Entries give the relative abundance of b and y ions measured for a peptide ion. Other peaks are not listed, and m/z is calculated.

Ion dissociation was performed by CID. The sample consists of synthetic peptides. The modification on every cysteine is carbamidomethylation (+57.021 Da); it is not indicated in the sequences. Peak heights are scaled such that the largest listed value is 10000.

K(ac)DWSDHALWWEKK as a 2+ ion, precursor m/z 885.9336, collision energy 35
[275.21, 600] <y2>
[286.14, 400] <b2>
[404.25, 400] <y3>
[445.25, 100] <y6++>
[472.22, 1200] <b3>
[549.30, 300] <y8++>
[559.25, 200] <b4>
[590.33, 2500] <y4>
[591.27, 900] <b9++>
[606.81, 200] <y9++>
[650.33, 200] <y10++>
[674.28, 1700] <b5>
[684.31, 200] <b10++>
[743.37, 10000] <y11++>
[748.83, 400] <b11++>
[776.41, 2900] <y5>
[800.88, 800] <y12++>
[811.34, 1400] <b6>
[812.88, 900] <b12++>
[889.49, 100] <y6>
[960.53, 1600] <y7>
[995.46, 3601] <b8>
[1097.59, 4500] <y8>
[1181.54, 3701] <b9>
[1212.62, 1300] <y9>
[1299.65, 1000] <y10>
[1367.62, 1801] <b10>
[1485.73, 500] <y11>
[1496.66, 3201] <b11>
[1624.75, 500] <b12>

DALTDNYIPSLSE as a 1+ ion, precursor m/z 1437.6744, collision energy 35
[516.23, 100] <b5>
[532.26, 4199] <y5>
[630.27, 100] <b6>
[645.35, 2100] <y6>
[793.34, 1899] <b7>
[808.41, 300] <y7>
[906.42, 10000] <b8>
[922.45, 400] <y8>
[1003.47, 200] <b9>
[1037.48, 200] <y9>
[1090.51, 600] <b10>
[1138.53, 400] <y10>
[1203.59, 5601] <b11>
[1251.61, 400] <y11>
[1290.62, 2700] <b12>
[1322.65, 100] <y12>

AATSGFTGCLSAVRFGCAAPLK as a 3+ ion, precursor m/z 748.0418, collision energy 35
[244.13, 100] <b3>
[388.18, 100] <b5>
[428.29, 100] <y4>
[499.32, 200] <y5>
[510.28, 400] <y9++>
[535.25, 200] <b6>
[559.81, 200] <y10++>
[595.33, 400] <y11++>
[636.30, 300] <b7>
[638.85, 600] <y12++>
[690.34, 200] <b14++>
[695.39, 10000] <y13++>
[716.38, 200] <y7>
[775.40, 600] <y14++>
[803.91, 3899] <y15++>
[854.44, 4700] <y16++>
[863.44, 100] <y8>
[927.97, 3601] <y17++>
[943.44, 100] <b19++>
[956.48, 5200] <y18++>
[991.96, 200] <b20++>
[1000.00, 3799] <y19++>
[1050.52, 1700] <y20++>
[1053.47, 100] <b11>

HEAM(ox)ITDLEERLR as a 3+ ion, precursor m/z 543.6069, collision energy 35
[222.66, 833] <y3++>
[267.11, 2084] <b2>
[287.18, 2500] <y4++>
[407.67, 417] <b7++>
[408.24, 8750] <y6++>
[465.75, 833] <y7++>
[485.18, 833] <b4>
[516.28, 2084] <y8++>
[528.74, 833] <b9++>
[573.35, 417] <y4>
[646.34, 833] <y10++>
[681.86, 10000] <y11++>
[702.39, 5835] <y5>
[727.85, 833] <b12++>
[746.38, 7915] <y12++>
[814.34, 2084] <b7>
[815.47, 1250] <y6>

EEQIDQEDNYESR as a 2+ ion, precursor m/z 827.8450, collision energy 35
[259.09, 200] <b2>
[262.15, 1000] <y2>
[387.15, 800] <b3>
[391.19, 2000] <y3>
[392.17, 200] <y6++>
[456.69, 500] <y7++>
[500.24, 800] <b4>
[554.26, 2300] <y4>
[578.23, 100] <y9++>
[615.26, 800] <b5>
[634.77, 300] <y10++>
[668.30, 2000] <y5>
[698.80, 3401] <y11++>
[743.32, 700] <b6>
[763.32, 300] <y12++>
[783.33, 4600] <y6>
[872.36, 1000] <b7>
[912.37, 4800] <y7>
[987.39, 600] <b8>
[1040.43, 3701] <y8>
[1101.43, 500] <b9>
[1155.45, 10000] <y9>
[1264.50, 1000] <b10>
[1268.54, 2300] <y10>
[1393.54, 800] <b11>
[1396.60, 100] <y11>
[1480.57, 200] <b12>

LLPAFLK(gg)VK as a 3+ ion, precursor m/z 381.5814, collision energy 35
[227.18, 1400] <b2>
[246.18, 100] <y2>
[458.78, 10000] <y7++>
[488.32, 200] <y3>
[515.33, 100] <y8++>
[542.33, 200] <b5>

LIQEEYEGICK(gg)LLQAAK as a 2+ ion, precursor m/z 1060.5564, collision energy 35
[355.23, 400] <b3>
[417.25, 1300] <y4>
[484.28, 600] <b4>
[523.29, 100] <y8++>
[530.33, 2500] <y5>
[608.35, 100] <y10++>
[613.32, 1200] <b5>
[643.41, 1899] <y6>
[739.35, 400] <b11++>
[754.40, 500] <y12++>
[776.38, 1100] <b6>
[795.90, 100] <b12++>
[818.92, 400] <y13++>
[852.44, 200] <b13++>
[883.44, 1300] <y14++>
[885.55, 1899] <y7>
[905.43, 2000] <b7>
[916.47, 400] <b14++>
[947.47, 2500] <y15++>
[951.99, 300] <b15++>
[962.45, 1899] <b8>
[987.50, 800] <b16++>
[1004.01, 5498] <y16++>
[1045.58, 6201] <y8>
[1075.53, 1700] <b9>
[1158.67, 1500] <y9>
[1215.69, 10000] <y10>
[1235.56, 600] <b10>
[1344.73, 4099] <y11>
[1477.70, 800] <b11>
[1507.79, 3999] <y12>
[1590.78, 1100] <b12>
[1636.84, 1400] <y13>
[1703.87, 1300] <b13>
[1765.88, 1000] <y14>
[1831.93, 1100] <b14>
[1893.94, 100] <y15>
[1902.96, 400] <b15>
[1974.00, 200] <b16>